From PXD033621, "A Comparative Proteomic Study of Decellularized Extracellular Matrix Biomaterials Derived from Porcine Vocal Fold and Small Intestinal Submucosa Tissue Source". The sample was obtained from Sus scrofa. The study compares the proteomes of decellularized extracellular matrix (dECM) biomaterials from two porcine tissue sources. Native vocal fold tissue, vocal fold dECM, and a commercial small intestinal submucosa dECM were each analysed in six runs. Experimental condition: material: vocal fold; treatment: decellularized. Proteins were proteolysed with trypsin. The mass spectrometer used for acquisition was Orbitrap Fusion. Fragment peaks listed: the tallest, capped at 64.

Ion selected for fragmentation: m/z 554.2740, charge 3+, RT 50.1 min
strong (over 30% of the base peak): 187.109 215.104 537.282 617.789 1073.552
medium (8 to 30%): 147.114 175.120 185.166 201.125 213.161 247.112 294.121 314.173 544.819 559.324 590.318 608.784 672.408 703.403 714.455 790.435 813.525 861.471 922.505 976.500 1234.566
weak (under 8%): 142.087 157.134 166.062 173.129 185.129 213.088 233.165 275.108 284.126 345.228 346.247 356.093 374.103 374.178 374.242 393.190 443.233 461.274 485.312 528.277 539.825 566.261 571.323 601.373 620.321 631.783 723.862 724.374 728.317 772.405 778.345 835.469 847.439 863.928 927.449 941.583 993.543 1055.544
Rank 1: DVVIC(cm)PDASLEDAKK
Estimated probability: 99%
Formula: C70H117N17O27S; Calculated mass: 1659.8026 Da; Intensity explained: 69%; Cleavages seen: 12 of 14; Protein match: Parkinson disease protein 7 homolog (PARK7, Q0R678); Taxon: Sus scrofa; Order taken from the database: D1-V2, A13-K14
Fragment matches: 187.109: a_2 | 1073.552: y_10 | 537.282: y_10^2+ | 617.789: y_11^2+ | 215.104: b_2 | 185.166: internal VI-CO | 1234.566: y_11 | 790.435: y_7 | 213.161: internal VI | 247.112: internal IC(cm)-CO | 861.471: y_8 | 976.500: y_9 | 608.784: y_11-H2O^2+ | 147.114: y_1 | 314.173: b_3 | 590.318: y_5 | 703.403: y_6 | 201.125: internal SL | 275.108: internal IC(cm) | 213.088: internal PD | 173.129: internal SL-CO | 461.274: y_4 | 346.247: y_3 | 528.277: y_10-H2O^2+ | 374.178: internal VIC(cm) | 284.126: internal PDA | 1055.544: y_10-H2O | 374.103: internal C(cm)PD | 723.862: y_13^2+